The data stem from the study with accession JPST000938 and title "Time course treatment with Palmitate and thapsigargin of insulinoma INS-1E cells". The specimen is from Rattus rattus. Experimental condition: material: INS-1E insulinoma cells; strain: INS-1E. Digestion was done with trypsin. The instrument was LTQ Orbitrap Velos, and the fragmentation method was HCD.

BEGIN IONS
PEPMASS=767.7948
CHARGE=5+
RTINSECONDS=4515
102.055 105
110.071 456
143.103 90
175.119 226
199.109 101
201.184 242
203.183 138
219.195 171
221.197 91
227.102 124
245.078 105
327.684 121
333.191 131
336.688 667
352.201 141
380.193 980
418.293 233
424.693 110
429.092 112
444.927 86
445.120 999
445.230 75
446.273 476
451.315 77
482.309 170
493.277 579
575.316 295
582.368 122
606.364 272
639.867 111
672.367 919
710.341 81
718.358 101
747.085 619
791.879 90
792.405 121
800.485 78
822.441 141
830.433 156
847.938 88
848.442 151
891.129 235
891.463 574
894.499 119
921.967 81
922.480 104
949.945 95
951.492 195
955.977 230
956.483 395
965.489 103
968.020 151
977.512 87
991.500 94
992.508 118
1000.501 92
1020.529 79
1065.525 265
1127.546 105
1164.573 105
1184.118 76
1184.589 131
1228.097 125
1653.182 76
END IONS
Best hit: [Acetyl]-SLHILTDENVPNEK[iTRAQ8plex]SSESRDFLFSAPELTGR
Conf.: 99%
Modified residues: acetylation on the N-terminus and an iTRAQ 8-plex tag on K14 | Matched intensity: 54% | Backbone bonds with an ion: 14 of 30 | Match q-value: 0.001 | Protein: Transforming, acidic coiled-coil containing protein 3, isoform CRA_a (Tacc3, A6IK54) | Observed mass: 3833.938 Da | Order not shown by the fragments: S1-H3, T6-D7, P11-L22, S24-A25, T29-G30
Fragment annotation:
* 175.119 = y1 +R
* 333.191 = y3 +TG
* 446.273 = y4 +L
* 575.316 = y5 +E
* 672.367 = y6 +P
* 336.688 = y6 2+
* 830.433 = y8 +SA
* 977.512 = y9 +F
* 891.129 = y21 3+
* 380.193 = b3 +[Acetyl]-SLH
* 493.277 = b4 +I
* 606.364 = b5 +L
* 822.441 = b7 +TD
* 951.492 = b8 +E
* 1065.525 = b9 +N
* 1164.573 = b10 +V
* 327.684 = y6-H2O 2+
* 102.055 = a1
* 352.201 = a3
* 199.109 = int PE-CO
* 227.102 = int PE
* 245.078 = int DE
* 110.071 = H immonium
* 891.463 = y21 3+ isotope